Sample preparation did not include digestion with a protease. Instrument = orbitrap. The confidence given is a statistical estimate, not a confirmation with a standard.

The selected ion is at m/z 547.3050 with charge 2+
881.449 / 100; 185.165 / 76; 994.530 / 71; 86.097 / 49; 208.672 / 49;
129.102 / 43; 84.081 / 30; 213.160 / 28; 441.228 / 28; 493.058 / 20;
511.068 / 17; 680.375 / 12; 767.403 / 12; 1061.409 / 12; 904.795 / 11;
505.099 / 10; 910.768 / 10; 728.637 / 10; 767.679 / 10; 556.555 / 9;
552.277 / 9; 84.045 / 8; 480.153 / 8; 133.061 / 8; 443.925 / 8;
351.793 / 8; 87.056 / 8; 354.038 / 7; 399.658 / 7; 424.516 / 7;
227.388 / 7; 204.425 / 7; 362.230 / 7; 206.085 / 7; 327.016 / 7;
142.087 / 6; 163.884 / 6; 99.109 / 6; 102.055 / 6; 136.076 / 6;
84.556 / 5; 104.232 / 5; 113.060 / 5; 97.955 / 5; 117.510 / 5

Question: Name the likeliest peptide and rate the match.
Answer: VINSKNQYK (confident, 99%)

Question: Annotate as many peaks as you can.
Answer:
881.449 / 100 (y7); 185.165 / 76 (a2); 994.530 / 71 (y8); 86.097 / 49 (imm L/I); 208.672 / 49 (?);
129.102 / 43 (y1-H2O); 84.081 / 30 (imm K-NH3); 213.160 / 28 (b2); 441.228 / 28 (y7^2); 493.058 / 20 (?);
511.068 / 17 (?); 680.375 / 12 (y5); 767.403 / 12 (y6); 1061.409 / 12 (?); 904.795 / 11 (?);
505.099 / 10 (?); 910.768 / 10 (?); 728.637 / 10 (?); 767.679 / 10 (?); 556.555 / 9 (?);
552.277 / 9 (y4); 84.045 / 8 (imm Q-NH3); 480.153 / 8 (?); 133.061 / 8 (?); 443.925 / 8 (?);
351.793 / 8 (?); 87.056 / 8 (imm N); 354.038 / 7 (?); 399.658 / 7 (?); 424.516 / 7 (?);
227.388 / 7 (?); 204.425 / 7 (?); 362.230 / 7 (?); 206.085 / 7 (?); 327.016 / 7 (?);
142.087 / 6 (?); 163.884 / 6 (?); 99.109 / 6 (?); 102.055 / 6 (?); 136.076 / 6 (imm Y);
84.556 / 5 (?); 104.232 / 5 (?); 113.060 / 5 (?); 97.955 / 5 (?); 117.510 / 5 (?)

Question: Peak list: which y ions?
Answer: y4, y5, y6, y7 and y8.

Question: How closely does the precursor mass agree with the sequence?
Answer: The deviation from the calculated m/z of 547.3037 is +2.5 ppm.

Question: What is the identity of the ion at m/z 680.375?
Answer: The identity of the m/z 680.375 peak is y5: the last 5 residues (KNQYK), charge 1+.